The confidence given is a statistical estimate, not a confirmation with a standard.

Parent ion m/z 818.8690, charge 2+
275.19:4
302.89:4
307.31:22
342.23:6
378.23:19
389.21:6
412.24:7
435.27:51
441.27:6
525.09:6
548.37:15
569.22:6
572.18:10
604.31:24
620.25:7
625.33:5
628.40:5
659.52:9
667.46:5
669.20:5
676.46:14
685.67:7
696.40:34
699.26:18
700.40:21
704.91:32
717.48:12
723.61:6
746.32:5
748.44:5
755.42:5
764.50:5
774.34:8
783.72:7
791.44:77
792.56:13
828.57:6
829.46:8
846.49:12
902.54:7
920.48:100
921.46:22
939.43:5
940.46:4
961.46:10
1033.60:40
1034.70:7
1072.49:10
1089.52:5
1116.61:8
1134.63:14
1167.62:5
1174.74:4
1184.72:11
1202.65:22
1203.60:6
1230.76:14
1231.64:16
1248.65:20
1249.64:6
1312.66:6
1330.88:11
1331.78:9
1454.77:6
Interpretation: DLC(+57.02)NTLEDQLGAC(+57.02)K
Estimated confidence: very high
Not ruled out: -
Calculated mass: 1635.7233 Da
Mass error: +0.1 ppm
Bonds covered: 11 of 13
Order taken from the database: D1-L2, C13-K14
Matched peaks: 307.31: y2; 378.23: y3; 435.27: y4; 548.37: y5; 676.46: y6; 791.44: y7; 920.48: y8; 1033.60: y9; 1134.63: y10; 1248.65: y11; 704.91: y12^2; 389.21: b3; 604.31: b5; 717.48: b6; 846.49: b7; 961.46: b8; 1089.52: b9; 1202.65: b10; 774.34: y7-NH3; 902.54: y8-H2O; 1116.61: y10-H2O; 699.26: b6-H2O; 700.40: b6-NH3; 828.57: b7-H2O; 829.46: b7-NH3; 1072.49: b9-NH3; 1184.72: b10-H2O; 1312.66: b12-H2O; 1231.64: y11-NH3 or a11; 792.56: y7 isotope; 921.46: y8 isotope; 1034.70: y9 isotope; 1203.60: b10 isotope; 1249.64: y11 isotope

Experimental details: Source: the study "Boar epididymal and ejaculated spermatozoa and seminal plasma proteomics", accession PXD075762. The sample originates from Sus scrofa domesticus. SDS protein extraction, SDS-PAGE (4-20%) cut into 20 bands, in-gel digestion, C18 zip-tip cleanup; nanoLC (PepMap C18 50 cm, 90 min gradient) on LTQ Orbitrap Velos, positive DDA top-20 CID. Sample conditions: strain: Pietrain; material: epididymal spermatozoa; health: mature fertile; fraction: gel band 18; extract: SDS extraction, SDS-PAGE in-gel tryptic digest. Enzyme used for proteolysis: trypsin. For these measurements the instrument was LTQ Orbitrap Velos and fragmentation was done by CID. Fragment m/z values are accurate only to about 0.5.